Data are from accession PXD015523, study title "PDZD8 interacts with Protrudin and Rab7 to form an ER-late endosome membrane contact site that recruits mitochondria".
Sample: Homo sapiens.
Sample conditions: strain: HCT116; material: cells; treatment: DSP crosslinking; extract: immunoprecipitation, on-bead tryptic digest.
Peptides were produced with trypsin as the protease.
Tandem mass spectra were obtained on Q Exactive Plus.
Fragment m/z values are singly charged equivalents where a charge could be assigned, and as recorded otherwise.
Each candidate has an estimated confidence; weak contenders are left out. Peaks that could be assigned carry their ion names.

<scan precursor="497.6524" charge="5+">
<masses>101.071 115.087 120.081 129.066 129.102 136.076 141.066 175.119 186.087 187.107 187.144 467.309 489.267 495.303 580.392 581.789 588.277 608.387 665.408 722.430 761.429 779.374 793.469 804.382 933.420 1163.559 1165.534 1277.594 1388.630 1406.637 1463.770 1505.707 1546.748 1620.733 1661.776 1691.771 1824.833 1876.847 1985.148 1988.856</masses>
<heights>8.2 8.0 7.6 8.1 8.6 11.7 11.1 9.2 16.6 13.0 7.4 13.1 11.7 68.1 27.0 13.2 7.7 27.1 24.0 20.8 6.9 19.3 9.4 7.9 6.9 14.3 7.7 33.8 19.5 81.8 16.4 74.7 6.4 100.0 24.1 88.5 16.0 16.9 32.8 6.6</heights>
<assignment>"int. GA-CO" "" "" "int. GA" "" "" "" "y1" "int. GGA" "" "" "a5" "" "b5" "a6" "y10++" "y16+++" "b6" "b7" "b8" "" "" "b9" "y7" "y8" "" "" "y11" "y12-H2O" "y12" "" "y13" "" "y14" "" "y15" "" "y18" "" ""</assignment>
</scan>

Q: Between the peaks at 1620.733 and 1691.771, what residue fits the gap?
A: A difference of 71.038 is observed; it matches alanine (A), residue mass 71.037.

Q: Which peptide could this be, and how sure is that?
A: LRPGALGGAADVEDTKEGEDEAKR
P(correct): 99%
Could also be: n/a